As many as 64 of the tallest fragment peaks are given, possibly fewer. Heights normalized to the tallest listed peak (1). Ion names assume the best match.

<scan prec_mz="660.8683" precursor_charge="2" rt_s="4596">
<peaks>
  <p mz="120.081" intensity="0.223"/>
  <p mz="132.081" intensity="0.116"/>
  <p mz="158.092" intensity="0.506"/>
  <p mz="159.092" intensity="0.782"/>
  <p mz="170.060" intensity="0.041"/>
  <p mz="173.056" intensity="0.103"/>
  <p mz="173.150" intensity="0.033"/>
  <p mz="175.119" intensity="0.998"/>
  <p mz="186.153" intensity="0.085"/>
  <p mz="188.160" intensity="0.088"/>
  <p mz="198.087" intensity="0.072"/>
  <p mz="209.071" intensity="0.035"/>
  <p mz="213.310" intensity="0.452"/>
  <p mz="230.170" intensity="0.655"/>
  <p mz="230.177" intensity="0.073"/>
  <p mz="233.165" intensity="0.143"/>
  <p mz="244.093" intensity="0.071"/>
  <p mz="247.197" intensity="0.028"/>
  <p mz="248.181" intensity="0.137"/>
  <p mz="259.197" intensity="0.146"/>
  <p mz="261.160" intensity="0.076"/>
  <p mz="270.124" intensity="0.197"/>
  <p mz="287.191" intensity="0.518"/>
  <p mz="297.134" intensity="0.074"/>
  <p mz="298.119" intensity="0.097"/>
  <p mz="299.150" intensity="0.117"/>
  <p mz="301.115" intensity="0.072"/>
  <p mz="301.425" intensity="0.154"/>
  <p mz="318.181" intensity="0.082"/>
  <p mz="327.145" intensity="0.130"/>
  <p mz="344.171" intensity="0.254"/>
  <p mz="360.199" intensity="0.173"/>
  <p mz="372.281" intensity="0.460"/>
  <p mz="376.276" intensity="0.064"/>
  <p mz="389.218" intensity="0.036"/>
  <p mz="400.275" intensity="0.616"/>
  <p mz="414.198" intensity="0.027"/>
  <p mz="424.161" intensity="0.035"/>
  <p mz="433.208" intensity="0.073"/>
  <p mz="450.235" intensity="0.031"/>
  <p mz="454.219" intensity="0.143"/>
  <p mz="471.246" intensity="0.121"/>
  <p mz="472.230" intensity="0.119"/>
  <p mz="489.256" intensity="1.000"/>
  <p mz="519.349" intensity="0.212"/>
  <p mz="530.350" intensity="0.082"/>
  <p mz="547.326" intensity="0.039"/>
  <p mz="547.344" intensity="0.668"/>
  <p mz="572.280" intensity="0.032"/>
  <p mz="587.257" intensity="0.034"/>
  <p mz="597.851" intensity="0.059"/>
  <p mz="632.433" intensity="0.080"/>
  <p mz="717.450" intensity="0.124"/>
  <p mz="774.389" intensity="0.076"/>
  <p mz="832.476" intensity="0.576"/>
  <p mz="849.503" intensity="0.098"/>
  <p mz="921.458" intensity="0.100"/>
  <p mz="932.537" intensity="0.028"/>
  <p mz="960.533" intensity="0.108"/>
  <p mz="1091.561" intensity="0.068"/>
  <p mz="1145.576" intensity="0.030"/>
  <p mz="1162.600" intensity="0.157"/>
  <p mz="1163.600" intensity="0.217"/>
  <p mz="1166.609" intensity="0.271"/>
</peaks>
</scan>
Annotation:
- 175.12: y1
- 489.26: y3
- 774.39: y6
- 921.46: y7
- 287.19: b1
- 400.28: b2
- 547.34: b3
- 717.45: b5
- 832.48: b6
- 960.53: b7
- 158.09: y1-17
- 344.17: y2-17
- 471.25: y3-18
- 472.23: y3-17
- 587.26: y4-17
- 259.20: a1
- 372.28: a2
- 519.35: a3
- 932.54: a7
- 173.06: internal GD
- 233.17: internal IF-28
- 244.09: internal DQ
- 261.16: internal IF
- 301.12: internal GDQ
- 318.18: internal FLG
- 414.20: internal LGDQ
- 433.21: internal FLGD
- 120.08: F immonium
- 159.09: W immonium
- 230.17: whole tag
ID: (tmt)-GIFLGDQWR (prob. 99%)
Modifications: a TMT 6/10/11-plex tag on the N-terminus; Elemental formula: C59[13C]4H94N15[15N]O15; Intensity explained: 72%; Bonds covered: 7 of 8; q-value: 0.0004; Protein match: Pumilio homolog 1 (Pum1, Q80U78); Protein positions: 165-173; Species: Mus musculus; Measured neutral mass: 1319.722 Da

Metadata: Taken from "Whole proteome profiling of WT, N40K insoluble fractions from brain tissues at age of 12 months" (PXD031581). Derived from Mus musculus. The sample: run type: fraction series; material: hippocampus; time: 12 months of age; extract: RIPA-insoluble fraction (8 M urea, 2% SDS); tmt mix: wild type and N40K transgenic; fraction: 28. Enzyme used for proteolysis: trypsin. Mass spectrometer Q Exactive HF, fragmentation HCD.